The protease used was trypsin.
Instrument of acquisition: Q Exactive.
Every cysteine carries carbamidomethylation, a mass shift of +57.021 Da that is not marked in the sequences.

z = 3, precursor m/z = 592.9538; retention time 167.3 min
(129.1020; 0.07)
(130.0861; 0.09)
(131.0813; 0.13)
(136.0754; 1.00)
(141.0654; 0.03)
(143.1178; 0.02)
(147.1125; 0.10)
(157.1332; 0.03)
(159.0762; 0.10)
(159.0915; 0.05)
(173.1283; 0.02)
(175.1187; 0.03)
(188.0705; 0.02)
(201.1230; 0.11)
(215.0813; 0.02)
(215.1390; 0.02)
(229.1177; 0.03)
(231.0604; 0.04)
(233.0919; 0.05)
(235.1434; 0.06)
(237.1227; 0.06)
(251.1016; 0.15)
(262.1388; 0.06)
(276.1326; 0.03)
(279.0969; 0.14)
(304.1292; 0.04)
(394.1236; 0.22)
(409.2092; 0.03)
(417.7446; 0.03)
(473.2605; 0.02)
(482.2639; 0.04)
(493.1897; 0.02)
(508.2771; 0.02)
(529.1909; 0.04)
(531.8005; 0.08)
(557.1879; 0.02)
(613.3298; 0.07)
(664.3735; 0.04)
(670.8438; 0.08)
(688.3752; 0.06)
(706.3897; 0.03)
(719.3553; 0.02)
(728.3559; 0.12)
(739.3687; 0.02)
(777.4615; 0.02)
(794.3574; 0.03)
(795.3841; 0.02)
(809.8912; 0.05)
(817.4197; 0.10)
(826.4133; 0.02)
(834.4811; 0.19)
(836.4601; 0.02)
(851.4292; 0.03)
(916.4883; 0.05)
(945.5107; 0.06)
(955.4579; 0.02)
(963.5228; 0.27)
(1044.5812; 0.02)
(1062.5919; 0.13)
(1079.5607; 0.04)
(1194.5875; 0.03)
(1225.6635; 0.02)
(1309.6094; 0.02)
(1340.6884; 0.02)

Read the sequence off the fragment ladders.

The uncharged mass of the precursor at m/z 592.9538 (3+) is 1775.840 Da.

From a start of water plus a proton (19.018), the y ions read from the C-terminal end:
y1 147.1125: +128.0947 = K
y2 262.1388: +115.0263 = D
y3 409.2092: +147.0704 = F
y4 508.2771: +99.0679 = V
y5 664.3735: +156.0964 = R
y6 777.4615: +113.0880 = L/I
y7 834.4811: +57.0196 = G
y8 963.5228: +129.0417 = E
y9 1062.5919: +99.0691 = V
y10 1225.6635: +163.0716 = Y
y11 1340.6884: +115.0249 = D
Remainder from the last y ion to MH+: 436.16 = residues not identified by this step

Partial sequence: <436.16>DYVEGLRVFDK. Read L as L or I.

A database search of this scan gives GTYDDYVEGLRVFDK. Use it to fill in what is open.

GTYD weighs 436.159, for the gap of 436.16.
The peptide's calculated mass is 1775.837 Da.

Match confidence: high
Peak annotations: 147.1125 y1 | 262.1388 y2 | 409.2092 y3 | 508.2771 y4 | 664.3735 y5 | 777.4615 y6 | 834.4811 y7 | 417.7446 y7^2 | 963.5228 y8 | 482.2639 y8^2 | 1062.5919 y9 | 531.8005 y9^2 | 1225.6635 y10 | 613.3298 y10^2 | 1340.6884 y11 | 670.8438 y11^2 | 728.3559 y12^2 | 809.8912 y13^2 | 159.0762 b2 | 129.1020 y1-H2O | 130.0861 y1-NH3 | 945.5107 y8-H2O | 473.2605 y8-H2O^2 | 1044.5812 y9-H2O | 719.3553 y12-H2O^2 | 141.0654 b2-H2O | 304.1292 b3-H2O | 131.0813 a2 | 201.1230 VE-CO internal | 229.1177 VE internal | 231.0604 DD internal | 251.1016 YD-CO internal | 279.0969 YD internal | 394.1236 YDD internal | 493.1897 DDYV internal | 557.1879 YDDY internal | 136.0754 imm(Y)